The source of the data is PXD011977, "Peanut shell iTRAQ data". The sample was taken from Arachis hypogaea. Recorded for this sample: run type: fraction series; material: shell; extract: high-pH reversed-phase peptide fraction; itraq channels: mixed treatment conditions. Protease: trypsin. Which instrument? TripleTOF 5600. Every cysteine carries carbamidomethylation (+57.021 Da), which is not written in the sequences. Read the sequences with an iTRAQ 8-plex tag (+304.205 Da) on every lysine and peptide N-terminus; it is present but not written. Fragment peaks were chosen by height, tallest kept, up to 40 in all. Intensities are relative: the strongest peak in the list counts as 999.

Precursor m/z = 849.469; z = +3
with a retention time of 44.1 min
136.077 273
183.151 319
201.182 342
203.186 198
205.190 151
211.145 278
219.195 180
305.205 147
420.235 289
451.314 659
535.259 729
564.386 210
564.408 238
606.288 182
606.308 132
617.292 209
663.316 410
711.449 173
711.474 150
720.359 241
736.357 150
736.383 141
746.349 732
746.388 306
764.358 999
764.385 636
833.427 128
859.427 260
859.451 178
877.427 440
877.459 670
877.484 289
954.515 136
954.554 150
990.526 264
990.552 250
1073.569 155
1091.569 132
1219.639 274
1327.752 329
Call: DDAGTIITQPLYNEFLK
P(correct): 99%
Also possible: none in contention
Molecular formula: C102[13C]14H184N26[15N]2O35
Calculated monoisotopic mass: 2545.3889 Da
Matched intensity: 65%
Taxon: Arachis hypogaea
Specificity: one end was not made by the enzyme
Order taken from the database: P10-Y12, N13-E14
Ion assignments:
m/z 136.077: Y immonium
m/z 211.145: internal-PL
m/z 420.235: b1
m/z 451.314: y1
m/z 535.259: b2
m/z 564.408: y2
m/z 606.308: b3
m/z 617.292: internal-PLYNE
m/z 663.316: b4
m/z 711.474: y3
m/z 746.349: b5-H2O
m/z 764.358: internal-PLYNEF
m/z 764.385: b5
m/z 859.451: b6-H2O
m/z 877.459: b6
m/z 954.554: y5
m/z 990.552: b7
m/z 1073.569: b8-H2O
m/z 1091.569: b8
m/z 1219.639: b9
m/z 1327.752: y8